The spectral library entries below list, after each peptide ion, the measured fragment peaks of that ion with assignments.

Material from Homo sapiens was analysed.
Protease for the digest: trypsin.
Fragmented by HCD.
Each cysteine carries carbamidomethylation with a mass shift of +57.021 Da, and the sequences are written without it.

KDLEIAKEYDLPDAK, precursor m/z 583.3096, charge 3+
(1318.682,4) [b11]
(1205.598,4) [b10]
(1149.577,9) [y10]
(1078.542,11) [y9]
(1077.521,4)
(1045.518,3)
(962.479,5)
(950.448,26) [y8]
(932.438,10) [y8-H2O]
(927.511,3) [b8]
(880.433,4)
(861.397,4)
(821.404,27) [y7]
(810.412,23) [y14++]
(801.901,3) [y14-NH3++]
(799.411,5)
(798.474,6) [b7]
(781.409,4)
(765.888,13) [b13++]
(757.369,4) [b13-NH3++]
(752.897,11) [y13++]
(720.358,9)
(696.360,5) [y12++]
(670.377,16) [b6]
(658.342,20) [y6]
(653.354,5) [b6-NH3]
(652.363,3) [b6-H2O]
(649.320,6)
(645.850,5)
(642.386,5) [a6]
(632.335,5) [y11++ M+1]
(631.835,5) [y11++]
(603.305,10) [b10++]
(599.341,15) [b5]
(595.294,4) [b10-NH3++ M+1]
(594.794,3) [b10-NH3++]
(577.635,19) [parent-NH3+++]
(575.295,4) [y10++]
(571.346,5) [a5]
(557.294,5)
(545.792,3) [b9++]
(543.315,36) [y5]
(542.284,4)
(539.774,6) [y9++]
(532.294,3)
(527.276,10)
(525.301,3) [y5-H2O]
(520.995,7)
(507.975,5)
(497.980,4)
(496.995,15)
(486.255,10) [b4]
(479.967,4)
(471.989,17)
(471.244,6) [internal DLEI]
(469.229,10) [b4-NH3]
(468.244,3) [b4-H2O]
(464.261,7) [b8++]
(455.751,7) [b8-NH3++]
(455.255,4) [b8-H2O++]
(446.742,3)
(430.230,55) [y4]
(412.218,7) [y4-H2O]
(390.128,5)
(358.161,17) [internal DLE]
(357.215,7) [b3]
(356.218,3) [internal LEI]
(340.187,4) [b3-NH3]
(333.177,5) [y3]
(326.172,4) [internal DLP]
(315.165,4) [y3-H2O]
(315.040,46)
(302.134,5)
(297.030,10)
(284.124,8) [internal PDA]
(284.009,20)
(279.020,4)
(274.014,9)
(265.118,4)
(256.003,6)
(255.020,4)
(247.107,3)
(244.129,12) [b2]
(243.134,8) [internal LE]
(229.118,9) [internal DL]
(227.103,9) [b2-NH3]
(226.119,8) [b2-H2O]
(218.150,89) [y2]
(215.139,4) [internal LE-CO]
(213.087,18) [internal PD]
(209.091,4)
(201.124,14) [y2-NH3]
(200.140,18) [y2-H2O]
(199.107,4)
(195.113,5)
(155.118,4)
(147.113,24) [y1]
(136.076,12) [imm(Y)]
(130.087,14) [y1-NH3]
(129.102,100) [y1-H2O]
Match probability: 99%

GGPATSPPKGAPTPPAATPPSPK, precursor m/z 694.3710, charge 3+
(1174.542,3)
(1160.631,4) [y12]
(1131.600,2)
(1119.577,16) [b13]
(1107.554,2)
(1101.568,7) [b13-H2O]
(1075.551,3)
(1036.506,3)
(1031.531,5)
(1030.529,3)
(1018.516,4)
(1005.541,2)
(1003.482,5)
(1002.479,2)
(962.528,15) [y10]
(921.477,10) [b11]
(905.470,3)
(899.988,4) [y19++]
(865.476,34) [y9]
(849.464,8) [y18++]
(840.458,2) [y18-H2O++]
(805.947,20) [y17++]
(796.942,5) [y17-H2O++]
(783.933,3)
(776.424,3)
(768.423,7) [y8]
(736.397,5)
(719.371,4) [b17-H2O++]
(717.362,2)
(697.386,5) [y7]
(696.324,2)
(685.849,6)
(649.365,23)
(639.345,2)
(631.356,4)
(626.350,5) [y6]
(605.339,2)
(602.802,13)
(599.813,2) [b14-H2O++]
(551.288,2) [b13-H2O++]
(538.299,4)
(525.302,25) [y5]
(516.270,2)
(502.244,3)
(481.768,100) [y10++]
(472.763,7) [y10-H2O++]
(471.220,4) [b6]
(453.208,8) [b6-H2O]
(451.266,6) [internal PPKGA]
(438.234,3) [internal PPAAT]
(435.198,3)
(433.242,19) [y9++]
(428.250,2) [y4]
(424.237,2) [y9-H2O++]
(418.171,2)
(410.239,2) [y4-H2O]
(384.187,7) [b5]
(366.177,6) [b5-H2O]
(356.192,2) [a5]
(340.132,2)
(339.166,2)
(337.186,2) [internal PPAA]
(325.186,2)
(323.207,7) [internal PPK]
(283.139,7) [b4]
(282.144,3) [internal SPP]
(270.144,3) [internal PAT]
(266.149,2) [internal PPA]
(258.108,5)
(255.145,8) [a4]
(252.134,6) [internal PAT-H2O]
(248.124,5)
(244.165,11) [y2]
(240.097,4)
(228.134,3)
(226.155,5) [y2-H2O]
(213.159,5)
(212.103,16) [b3]
(199.107,3) [internal PT]
(195.112,2) [internal PP]
(187.071,3)
(186.123,3) [internal KG]
(185.165,7)
(185.092,3) [internal SP]
(181.097,3) [internal PT-H2O]
(175.119,2)
(171.112,3) [internal PT-CO]
(169.097,9) [internal PA]
(159.076,2)
(157.097,3) [y3-H2O++]
(155.081,2) [internal GP]
(147.113,3) [y1]
(147.076,6)
(141.102,5) [internal PA-CO]
(130.050,3)
(129.102,7) [y1-H2O]
(126.055,2)
(115.087,5)
(102.055,3)
(101.071,3)
Match probability: 99%